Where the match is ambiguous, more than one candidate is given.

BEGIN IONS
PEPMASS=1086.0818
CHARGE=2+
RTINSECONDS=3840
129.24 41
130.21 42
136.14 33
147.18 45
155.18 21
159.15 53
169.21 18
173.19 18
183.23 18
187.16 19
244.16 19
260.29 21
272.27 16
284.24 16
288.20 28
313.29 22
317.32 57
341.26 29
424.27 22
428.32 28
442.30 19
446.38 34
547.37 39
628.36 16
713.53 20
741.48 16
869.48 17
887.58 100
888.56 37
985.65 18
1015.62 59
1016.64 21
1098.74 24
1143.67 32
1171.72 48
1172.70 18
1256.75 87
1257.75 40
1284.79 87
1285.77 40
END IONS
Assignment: GEPLSFRLDGVIPGWTEGLK (0.99)
Mods: none | Molecular formula: C100H155N25O29 | Monoisotopic mass: 2170.1423 Da | Precursor error: +3.1 ppm | Matched intensity: 59% | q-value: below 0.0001 | From protein: FKBP-type peptidyl-prolyl cis-trans isomerase FkpA (fkpA, P65765) | Protein positions: 188-207 | Precursor neutral mass: 2170.149 Da
Peak identities:
mz,ion
147.18,y1
260.29,y2
317.32,y3
446.38,y4
547.37,y5
887.58,y8
187.16,b2
284.24,b3
1015.62,b9
1171.72,b11
1284.79,b12
129.24,y1-H2O
130.21,y1-NH3
428.32,y4-H2O
869.48,y8-H2O
169.21,b2-H2O
888.56,y8 isotope
1016.64,b9 isotope
1172.70,b11 isotope
1285.77,b12 isotope

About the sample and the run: Taxon: Escherichia coli. Recorded for this sample: material: cell pellet; medium: Mueller-Hinton II broth; time: overnight culture. The proteins were cleaved with trypsin. Instrument: Orbitrap Fusion Lumos, HCD. Fragment m/z values are accurate only to about 0.5.